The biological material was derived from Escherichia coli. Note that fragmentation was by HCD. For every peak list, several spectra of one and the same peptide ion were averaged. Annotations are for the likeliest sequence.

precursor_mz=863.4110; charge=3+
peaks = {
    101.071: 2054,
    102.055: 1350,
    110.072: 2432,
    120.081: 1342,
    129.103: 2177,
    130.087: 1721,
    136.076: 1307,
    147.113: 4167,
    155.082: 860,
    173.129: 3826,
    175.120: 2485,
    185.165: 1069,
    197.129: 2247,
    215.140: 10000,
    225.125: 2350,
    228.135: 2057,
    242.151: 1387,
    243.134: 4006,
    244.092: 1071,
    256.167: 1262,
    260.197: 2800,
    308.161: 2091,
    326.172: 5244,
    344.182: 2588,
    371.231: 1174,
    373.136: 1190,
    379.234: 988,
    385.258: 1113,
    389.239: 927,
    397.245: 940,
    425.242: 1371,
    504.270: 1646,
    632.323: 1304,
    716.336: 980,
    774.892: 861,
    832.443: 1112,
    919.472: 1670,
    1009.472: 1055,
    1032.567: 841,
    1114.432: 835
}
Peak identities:
  101.071 imm(Q)
  102.055 a1+
  129.103 y1-H2O+
  130.087 y1-NH3+
  147.113 y1+
  215.140 a2+
  225.125 b2-H2O+
  228.135 int VQ
  242.151 int IQ
  243.134 b2+
  244.092 int QD
  260.197 y2+
  326.172 b3-H2O+
  344.182 b3+
  371.231 y3-H2O+
  373.136 int QDE
  389.239 y3+
  425.242 b4-H2O+
  504.270 y4+
  632.323 y5+
  832.443 y7+
  919.472 y8+
  1009.472 y19++
  1032.567 y9+
Potential peptides:
* ELTVQATTGTNSESDLSSIQDEIK and a sodium ion in place of a proton (+21.982 Da), position not fixed by the fragments	90%
Taxon: Escherichia coli